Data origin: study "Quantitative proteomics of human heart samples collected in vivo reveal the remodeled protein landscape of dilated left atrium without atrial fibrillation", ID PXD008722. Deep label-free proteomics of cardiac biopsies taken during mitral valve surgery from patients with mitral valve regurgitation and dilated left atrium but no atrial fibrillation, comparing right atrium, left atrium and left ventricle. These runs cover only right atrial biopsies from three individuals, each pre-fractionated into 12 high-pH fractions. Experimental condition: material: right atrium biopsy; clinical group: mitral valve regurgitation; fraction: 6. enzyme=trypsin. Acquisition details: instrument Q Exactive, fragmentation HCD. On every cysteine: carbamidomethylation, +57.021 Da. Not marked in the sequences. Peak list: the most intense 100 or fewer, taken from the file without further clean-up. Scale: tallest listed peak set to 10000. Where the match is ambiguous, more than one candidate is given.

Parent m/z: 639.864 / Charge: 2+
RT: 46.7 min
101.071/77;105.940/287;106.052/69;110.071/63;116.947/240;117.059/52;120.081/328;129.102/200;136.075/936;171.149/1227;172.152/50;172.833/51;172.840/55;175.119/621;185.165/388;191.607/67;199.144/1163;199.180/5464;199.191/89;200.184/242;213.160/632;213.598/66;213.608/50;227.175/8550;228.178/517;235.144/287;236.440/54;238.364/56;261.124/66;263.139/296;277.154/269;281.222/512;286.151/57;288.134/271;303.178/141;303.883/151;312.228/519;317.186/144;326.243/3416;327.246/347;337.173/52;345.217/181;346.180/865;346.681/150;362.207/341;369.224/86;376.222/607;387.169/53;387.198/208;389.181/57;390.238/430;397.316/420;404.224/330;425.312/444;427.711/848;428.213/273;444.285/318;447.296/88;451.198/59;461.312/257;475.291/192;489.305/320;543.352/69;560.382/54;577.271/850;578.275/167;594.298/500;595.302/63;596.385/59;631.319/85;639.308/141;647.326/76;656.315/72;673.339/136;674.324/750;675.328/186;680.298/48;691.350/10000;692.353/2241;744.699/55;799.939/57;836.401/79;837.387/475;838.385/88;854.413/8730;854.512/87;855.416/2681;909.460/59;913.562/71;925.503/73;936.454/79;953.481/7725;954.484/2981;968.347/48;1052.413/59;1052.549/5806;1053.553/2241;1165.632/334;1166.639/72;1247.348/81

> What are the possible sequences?
LLVVYPW[+3.9949]TQR - fairly confident

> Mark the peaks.
m/z 175.119: y(1) +R
m/z 303.178: y(2) +Q
m/z 404.224: y(3) +T
m/z 594.298: y(4) +W[+3.9949]
m/z 691.350: y(5) +P
m/z 346.180: y(5)^2+
m/z 854.413: y(6) +Y
m/z 427.711: y(6)^2+
m/z 953.481: y(7) +V
m/z 1052.549: y(8) +V
m/z 1165.632: y(9) +L
m/z 227.175: b(2) +LL
m/z 326.243: b(3) +V
m/z 425.312: b(4) +V
m/z 286.151: y(2)-17
m/z 387.198: y(3)-17
m/z 577.271: y(4)-17
m/z 673.339: y(5)-18
m/z 674.324: y(5)-17
m/z 337.173: y(5)-18^2+
m/z 836.401: y(6)-18
m/z 837.387: y(6)-17
m/z 936.454: y(7)-17
m/z 199.180: a(2)
m/z 397.316: a(4)
m/z 171.149: internal VV-28
m/z 185.165: internal LV-28
m/z 199.144: internal VV
m/z 213.160: internal LV
m/z 235.144: internal VY-28
m/z 261.124: internal YP
m/z 263.139: internal VY
m/z 288.134: internal PW[+3.9949]
m/z 312.228: internal LVV
m/z 362.207: internal VVY
m/z 389.181: internal PW[+3.9949]T
m/z 451.198: internal YPW[+3.9949]
m/z 475.291: internal LVVY
m/z 101.071: immonium Q
m/z 136.075: immonium Y
m/z 172.152: internal VV-28 isotope
m/z 200.184: a(2) isotope
m/z 228.178: b(2) isotope
m/z 327.246: b(3) isotope
m/z 346.681: y(5)^2+ isotope
m/z 428.213: y(6)^2+ isotope
m/z 578.275: y(4)-17 isotope
m/z 595.302: y(4) isotope
m/z 675.328: y(5)-17 isotope
m/z 692.353: y(5) isotope
m/z 838.385: y(6)-17 isotope
m/z 855.416: y(6) isotope
m/z 954.484: y(7) isotope
m/z 1053.553: y(8) isotope
m/z 1166.639: y(9) isotope

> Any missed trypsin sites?
It has none.

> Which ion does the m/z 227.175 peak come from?
It is b(2) at m/z 227.175: the first 2 residues (LL), charge 1+.

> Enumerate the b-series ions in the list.
b2, b3 and b4.